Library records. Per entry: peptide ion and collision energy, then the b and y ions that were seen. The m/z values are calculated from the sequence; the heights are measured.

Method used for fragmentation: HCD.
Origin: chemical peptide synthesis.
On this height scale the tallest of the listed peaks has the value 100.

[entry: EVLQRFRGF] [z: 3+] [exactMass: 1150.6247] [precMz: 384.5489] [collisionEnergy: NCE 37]
m/e	int (%)	label
526.277	35	y(4)
511.798	9	y(8)^2
462.264	100	y(7)^2
405.722	60	y(6)^2
379.209	18	y(3)
341.693	19	y(5)^2
223.108	10	y(2)
166.086	29	y(1)
$$$$

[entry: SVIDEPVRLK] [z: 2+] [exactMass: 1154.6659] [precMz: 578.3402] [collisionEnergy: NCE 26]
m/e	int (%)	label
1009.568	8	b(9)
969.573	62	y(8)
896.484	5	b(8)
856.489	72	y(7)
741.462	36	y(6)
612.419	60	y(5)
544.261	5	b(5)
534.824	7	y(9)^2
485.290	100	y(8)^2
428.748	6	y(7)^2
416.298	4	y(3)
415.219	12	b(4)
371.235	5	y(6)^2
300.192	9	b(3)
187.108	41	b(2)
147.113	8	y(1)
$$$$

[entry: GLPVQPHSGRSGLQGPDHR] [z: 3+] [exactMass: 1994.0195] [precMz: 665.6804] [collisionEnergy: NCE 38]
m/e	int (%)	label
966.475	2	y(9)
912.964	14	y(17)^2
864.438	6	y(16)^2
814.904	9	y(15)^2
750.874	54	y(14)^2
702.348	9	y(13)^2
633.819	9	y(12)^2
590.302	3	y(11)^2
581.279	4	y(5)
524.258	1	y(4)
312.178	100	y(2)
268.166	6	b(3)
175.119	21	y(1)
171.113	3	b(2)
$$$$

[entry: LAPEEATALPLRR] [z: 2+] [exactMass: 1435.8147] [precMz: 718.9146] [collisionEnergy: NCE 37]
m/e	int (%)	label
1262.710	3	b(12)
1252.701	4	y(11)
1155.648	2	y(10)
1026.605	5	y(9)
897.563	7	y(8)
826.526	6	y(7)
725.478	5	y(6)
712.351	4	b(7)
662.373	21	y(12)^2
654.441	3	y(5)
626.854	100	y(11)^2
578.328	4	y(10)^2
541.357	10	y(4)
540.266	1	b(5)
513.806	15	y(9)^2
449.285	15	y(8)^2
185.128	4	b(2)
175.119	28	y(1)
$$$$

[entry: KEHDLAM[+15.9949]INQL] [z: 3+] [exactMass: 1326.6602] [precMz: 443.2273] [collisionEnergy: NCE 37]
m/e	int (%)	label
954.471	4	b(8)
841.387	50	b(7)
694.352	60	b(6)
623.315	21	b(5)
534.761	6	b(9)^2
510.231	40	b(4)
477.739	6	b(8)^2
421.197	79	b(7)^2
395.204	15	b(3)
347.680	100	b(6)^2
312.161	15	b(5)^2
260.160	4	y(2)
258.145	8	b(2)
255.619	12	b(4)^2
132.102	52	y(1)
$$$$

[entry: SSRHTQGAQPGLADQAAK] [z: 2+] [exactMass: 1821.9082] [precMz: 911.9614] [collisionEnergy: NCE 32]
m/e	int (%)	label
1406.677	22	b(14)
1291.650	10	b(13)
1220.613	9	b(12)
1126.585	3	y(12)
1107.529	3	b(11)
953.455	100	b(9)
870.468	67	y(9)
838.909	30	b(17)^2
825.396	26	b(8)
824.929	6	y(16)^2
803.390	34	b(16)^2
767.871	26	b(15)^2
754.359	6	b(7)
716.394	3	y(7)
703.842	15	b(14)^2
697.338	9	b(6)
646.329	4	b(13)^2
610.810	7	b(12)^2
603.310	23	y(6)
554.268	7	b(11)^2
532.273	17	y(5)
477.231	2	b(9)^2
468.231	8	b(4)
417.246	36	y(4)
331.172	10	b(3)
289.187	18	y(3)
218.150	12	y(2)
147.113	7	y(1)
$$$$

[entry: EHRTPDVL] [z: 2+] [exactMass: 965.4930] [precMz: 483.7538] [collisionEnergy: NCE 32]
m/e	int (%)	label
837.458	3	y(7)
835.406	25	b(7)
736.337	100	b(6)
700.399	25	y(6)
524.258	7	b(4)
443.250	3	y(4)
423.210	7	b(3)
419.233	11	y(7)^2
418.206	18	b(7)^2
368.672	84	b(6)^2
267.109	11	b(2)
231.170	11	y(2)
132.102	33	y(1)
$$$$

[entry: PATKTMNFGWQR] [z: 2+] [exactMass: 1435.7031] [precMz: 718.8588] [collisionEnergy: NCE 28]
m/e	int (%)	label
1339.658	8	y(11)
1268.620	20	y(10)
1262.599	9	b(11)
1167.573	27	y(9)
1039.478	100	y(8)
938.430	44	y(7)
807.390	29	y(6)
744.371	6	b(7)
693.347	21	y(5)
670.332	34	y(11)^2
634.814	59	y(10)^2
630.328	7	b(6)
584.290	17	y(9)^2
546.278	21	y(4)
499.287	14	b(5)
489.257	4	y(3)
398.240	26	b(4)
303.178	7	y(2)
270.145	33	b(3)
175.119	26	y(1)
169.097	20	b(2)
$$$$

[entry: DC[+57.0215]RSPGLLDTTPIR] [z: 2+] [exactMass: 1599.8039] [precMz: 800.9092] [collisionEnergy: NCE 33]
m/e	int (%)	label
1426.699	1	b(13)
1216.563	3	b(11)
1169.652	7	y(11)
1082.620	13	y(10)
1014.467	18	b(9)
985.568	2	y(9)
899.440	8	b(8)
815.462	3	y(7)
786.356	2	b(7)
743.396	100	y(13)^2
702.378	3	y(6)
663.380	2	y(12)^2
587.351	28	y(5)
541.814	2	y(10)^2
519.198	3	b(4)
486.303	2	y(4)
432.166	6	b(3)
385.256	4	y(3)
276.065	3	b(2)
175.119	10	y(1)
$$$$

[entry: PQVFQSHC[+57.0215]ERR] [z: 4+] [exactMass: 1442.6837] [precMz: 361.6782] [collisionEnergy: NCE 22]
m/e	int (%)	label
609.793	3	y(9)^2
600.314	2	b(5)
560.259	31	y(8)^2
486.725	33	y(7)^2
472.255	16	b(4)
449.551	3	y(10)^3
423.865	2	b(10)^3
422.696	100	y(6)^2
406.865	17	y(9)^3
379.180	39	y(5)^2
373.842	14	y(8)^3
331.220	5	y(2)
325.187	32	b(3)
324.819	1	y(7)^3
310.650	11	y(4)^2
282.133	8	y(6)^3
253.122	6	y(5)^3
226.119	26	b(2)
175.119	5	y(1)
166.114	4	y(2)^2
$$$$